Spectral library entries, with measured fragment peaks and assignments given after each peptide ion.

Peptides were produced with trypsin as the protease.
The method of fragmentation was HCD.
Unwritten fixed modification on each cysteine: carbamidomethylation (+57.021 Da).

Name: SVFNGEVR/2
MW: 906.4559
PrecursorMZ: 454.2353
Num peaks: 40
67.7072 2
70.0657 3
72.0814 30 V immonium
86.0968 6
87.0558 9 N immonium
96.9540 1
112.0873 2 R-NH3 immonium
113.0712 2
114.0916 10
115.0869 1
120.0809 58 F immonium
129.1021 2
142.0972 2
158.0923 3 y1-NH3
159.1127 100 a2
165.1022 1
172.0717 2 int NG
175.1187 18 y1
181.0605 4
187.0715 1 int GE
187.1076 14 b2
217.0970 3
219.1490 1
245.0916 2
257.1606 4 y2-NH3
262.1183 3 int FN
274.1870 18 y2
288.2021 2
301.1141 2 int NGE
319.1401 2 int FNG
401.2878 1
403.1595 2
431.1552 2
460.2509 11 y4
488.3193 5
557.2665 8 y5-NH3
574.2937 13 y5
587.3858 1
704.3421 2 y6-NH3
721.3624 24 y6
How sure: very strong, 99%

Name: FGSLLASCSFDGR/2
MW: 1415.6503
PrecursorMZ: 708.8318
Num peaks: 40
100.0763 11
102.0555 12
110.0715 31
112.0871 12 R-NH3 immonium
116.0709 10
120.0809 100 F immonium
127.0865 25
129.1024 54
136.0757 46
145.0974 10
147.1131 8
155.0816 13
157.1336 13 int LA-CO
158.0923 19 y1-NH3
159.0920 11
173.0922 10
173.1282 23 int SL-CO
175.1188 71 y1
177.1024 10 a2
185.1287 13 int LA
187.1442 12
197.1288 13
201.1229 19 int SL
205.0972 41 b2
215.1393 8
226.1186 8
232.1403 68 y2
240.1335 12
268.1657 10
274.1185 35 b3-H2O
284.1242 9
292.1286 38 b3
296.1961 9
360.1931 9
575.7849 11
581.2661 8 y5
828.3281 17 y7
899.3674 34 y8
1012.4471 15 y9
1013.4677 9
How sure: very strong, 99%

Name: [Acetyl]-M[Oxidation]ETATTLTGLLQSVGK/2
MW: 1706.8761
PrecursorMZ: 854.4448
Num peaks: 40
120.0802 20
129.1016 28 y1-H2O
136.4944 7
144.6361 7
147.1122 7 y1
162.0571 9 a1
171.1119 11 int GL
175.1182 10
185.0915 19
186.1221 8 y2-H2O
190.0531 100 b1
197.1273 7 int TL-H2O
200.1411 9
204.1348 37 y2
213.0859 16 int ET-H2O
215.1379 8 int TL
215.6187 9
230.4793 7
231.0975 9 int ET
242.1498 8 int LQ
272.1604 11 int LTG
303.2007 10 y3
311.1695 8
319.0953 8 b2
338.1339 9
355.1986 9
390.2354 26 y4
402.1341 33 b3-H2O
420.1463 13 b3
473.1692 39 b4-H2O
491.1857 12 b4
501.2701 10 y5-NH3
565.6764 8
631.3755 12 y6
657.2560 14
667.9379 9
791.2114 8
801.4777 15 y8
895.9142 9
902.5341 13 y9
How sure: very strong, 99%

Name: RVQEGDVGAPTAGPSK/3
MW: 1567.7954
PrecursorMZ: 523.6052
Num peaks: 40
110.0716 34
112.0872 9 R-NH3 immonium
115.0872 9
120.0811 11 b2-NH3++
127.0869 27 int GP-CO
129.0656 9 int GA
129.1024 100 y1-H2O
130.0493 8
130.0869 13 y1-NH3
136.0758 35
141.1021 11
147.1129 20 y1
155.0811 8 int GP
171.1128 12
175.1190 31
181.0965 8
185.0916 8 int PS
189.0869 9
195.0760 8
197.1285 8
199.0711 8
226.1181 8 int GAP
240.1339 15
241.0803 9
301.0602 16
303.0562 9
329.1852 12 y7++
331.1974 21 y3
384.2359 12 b3
388.2191 25 y4
459.2565 19 y5
560.3073 16 y6
570.2910 10
613.3432 9
657.3582 33 y7
668.3059 8 b6-NH3
685.3268 71 b6
785.4092 9 y9
841.4172 23 b8
884.4650 13
How sure: very strong, 99%

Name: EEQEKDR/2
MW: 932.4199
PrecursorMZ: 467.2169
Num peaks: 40
70.0658 34
72.0814 22
84.0449 100 E-H2O immonium
84.0813 55 K-NH3 immonium
86.0969 62
88.0397 5 D immonium
101.0713 41 Q immonium
102.0553 55 a1
110.0715 14
112.0872 12 R-NH3 immonium
115.0868 6
116.0708 5
129.0659 14
129.1023 50
130.0498 5
130.0862 9
133.5899 8
136.0756 10
147.1127 8
147.5871 6
158.0923 4 y1-NH3
167.0812 9
175.1189 55 y1
195.0762 18
213.0868 13
231.0976 15 a2
240.0974 8
240.1338 9
241.0816 19 b2-H2O
258.1078 5
290.1454 18 y2
329.1689 9 y5-H2O++
329.6613 14 y5-NH3++
393.6902 5 y6-H2O++
418.2406 16 y3
470.3082 8
529.2724 5 y4-H2O
547.2836 15 y4
658.3157 9 y5-NH3
675.3426 9 y5
How sure: very strong, 99%